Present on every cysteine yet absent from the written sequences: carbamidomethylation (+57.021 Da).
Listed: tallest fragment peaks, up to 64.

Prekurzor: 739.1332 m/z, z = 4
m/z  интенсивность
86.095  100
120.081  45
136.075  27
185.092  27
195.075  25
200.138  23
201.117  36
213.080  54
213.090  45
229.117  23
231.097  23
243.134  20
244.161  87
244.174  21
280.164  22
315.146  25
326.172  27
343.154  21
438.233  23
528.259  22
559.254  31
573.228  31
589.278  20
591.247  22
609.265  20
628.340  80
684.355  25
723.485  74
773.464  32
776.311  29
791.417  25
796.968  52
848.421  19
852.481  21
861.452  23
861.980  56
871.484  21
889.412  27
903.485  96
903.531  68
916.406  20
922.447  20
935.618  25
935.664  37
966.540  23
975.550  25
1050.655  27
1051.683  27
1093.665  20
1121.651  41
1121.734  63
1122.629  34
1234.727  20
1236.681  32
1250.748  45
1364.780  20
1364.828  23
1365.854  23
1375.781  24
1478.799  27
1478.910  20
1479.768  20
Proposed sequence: ETLPDSGFSANIEDINEADLVRPLLPK
Estimated confidence: 0.60
Runners-up: anything else - 0.40
Peak identities: imm. L/I at 86.095; imm. F at 120.081; b2-H2O at 213.090; b2 at 231.097; b3-H2O at 326.172; y6 at 723.485; y14²⁺ at 796.968; y15-H2O²⁺ at 852.481; b9-H2O at 916.406; y17-NH3²⁺ at 966.540; y9 at 1050.655; y11 at 1250.748; y12 at 1364.780

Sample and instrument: Organism(s): Homo sapiens. Tryptic peptides from 4 µg cell lysate, injected onto 2 m monolithic silica C18 capillary column (100 µm i.d.), 8 h gradient at 500 nL/min, TripleTOF 5600. Conditions of this sample: material: induced pluripotent stem cells; strain: 32R1-P32. Peptides were produced with trypsin as the protease. The peptides were measured on TripleTOF 5600.